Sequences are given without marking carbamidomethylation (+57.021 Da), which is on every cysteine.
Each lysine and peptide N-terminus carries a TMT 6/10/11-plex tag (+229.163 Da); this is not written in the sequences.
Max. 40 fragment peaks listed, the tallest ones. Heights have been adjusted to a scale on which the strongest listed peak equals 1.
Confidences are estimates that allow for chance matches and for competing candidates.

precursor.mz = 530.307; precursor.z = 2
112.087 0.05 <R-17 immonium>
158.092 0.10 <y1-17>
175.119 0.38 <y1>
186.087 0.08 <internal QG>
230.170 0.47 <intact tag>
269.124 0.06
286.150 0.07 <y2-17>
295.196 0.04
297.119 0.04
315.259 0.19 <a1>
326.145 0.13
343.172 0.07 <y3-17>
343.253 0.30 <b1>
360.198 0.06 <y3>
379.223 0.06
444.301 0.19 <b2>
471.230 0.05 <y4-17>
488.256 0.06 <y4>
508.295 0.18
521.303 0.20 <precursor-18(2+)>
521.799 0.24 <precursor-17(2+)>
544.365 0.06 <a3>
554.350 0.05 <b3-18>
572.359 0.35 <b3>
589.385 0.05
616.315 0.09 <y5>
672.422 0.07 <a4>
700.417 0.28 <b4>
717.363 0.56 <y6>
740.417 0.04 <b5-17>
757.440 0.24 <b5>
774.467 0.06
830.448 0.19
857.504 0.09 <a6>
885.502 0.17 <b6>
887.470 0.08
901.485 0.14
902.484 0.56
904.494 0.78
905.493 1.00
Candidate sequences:
1. ITQQGQR (prob. 99%)
Mods: only the fixed ones
Molecular formula: C41[13C]4H79N14[15N]O14
Calculated monoisotopic mass: 1058.6035 Da
Intensity explained: 57%
Cleavages seen: 6 of 6
Species: Chaetomium thermophilum
Observed mass: 1058.599 Da
Residues the ladder does not order: none

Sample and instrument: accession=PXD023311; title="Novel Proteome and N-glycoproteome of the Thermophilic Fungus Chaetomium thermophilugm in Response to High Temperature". Derived from Thermochaetoides thermophila. Sample conditions: strain: CGMCC 3.17990; material: mycelium; medium: CCM medium; time: 3 days growth; temperature: 30, 50 and 55 °C mixed in one TMT set; fraction: 14. Proteolytic enzyme: trypsin. Instrument: Q Exactive Plus, HCD.